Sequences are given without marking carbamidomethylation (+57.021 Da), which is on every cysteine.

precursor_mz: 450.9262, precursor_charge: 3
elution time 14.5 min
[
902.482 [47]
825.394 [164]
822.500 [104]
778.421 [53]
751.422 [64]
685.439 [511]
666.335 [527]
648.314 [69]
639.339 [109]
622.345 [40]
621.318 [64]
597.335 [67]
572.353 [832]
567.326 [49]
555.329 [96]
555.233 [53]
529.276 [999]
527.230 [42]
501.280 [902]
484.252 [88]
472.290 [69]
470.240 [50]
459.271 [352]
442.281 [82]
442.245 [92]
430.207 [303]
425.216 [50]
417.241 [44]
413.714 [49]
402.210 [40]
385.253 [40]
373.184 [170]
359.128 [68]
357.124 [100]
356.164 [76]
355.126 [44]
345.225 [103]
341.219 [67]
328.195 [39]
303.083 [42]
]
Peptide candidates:
1. RTDGVHIINLGR - very high
Modified residues: none
Formula: C57H99N21O17
Bonds covered: 7 of 11
Observed mass: 1349.757 Da
Labelled peaks: {"y3 +LGR": 345.225, "y4 +N": 459.271, "y5 +I": 572.353, "y6 +I": 685.439, "y7 +H": 822.500, "b3 +RTD": 373.184, "b4 +G": 430.207, "b5 +V": 529.276, "b6 +H": 666.335, "y4-NH3": 442.245, "y5-NH3": 555.329, "a4": 402.210, "a5": 501.280, "internal IIN": 341.219}

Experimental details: Proteolysis was carried out with trypsin. The mass spectrometer was timsTOF Pro.